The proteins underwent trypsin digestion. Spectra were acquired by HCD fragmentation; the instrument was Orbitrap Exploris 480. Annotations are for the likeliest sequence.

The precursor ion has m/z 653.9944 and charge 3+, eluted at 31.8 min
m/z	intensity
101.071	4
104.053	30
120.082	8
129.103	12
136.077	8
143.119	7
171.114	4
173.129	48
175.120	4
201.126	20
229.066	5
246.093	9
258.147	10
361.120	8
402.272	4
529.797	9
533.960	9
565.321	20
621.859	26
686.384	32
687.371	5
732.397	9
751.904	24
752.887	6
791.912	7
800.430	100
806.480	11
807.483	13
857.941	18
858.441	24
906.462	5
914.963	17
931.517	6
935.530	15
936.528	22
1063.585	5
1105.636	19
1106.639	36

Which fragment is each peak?
y1 = 175.120, y9(2+) = 529.797, y10(2+) = 565.321, y11(2+) = 621.859, y12(2+) = 686.384, y13(2+) = 751.904, y14(2+) = 800.430, y14(3+) = 533.960, y15(2+) = 857.941, y16(2+) = 914.963, b2 = 246.093, b3 = 361.120, y14-NH3(2+) = 791.912, b2-NH3 = 229.066, imm Q = 101.071, imm M = 104.053, imm F = 120.082, y15(2+) isotope = 858.441

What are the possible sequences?
MNDPMEIAFQLNGRPAR
Confidence: 99%
Lower-ranked matches: none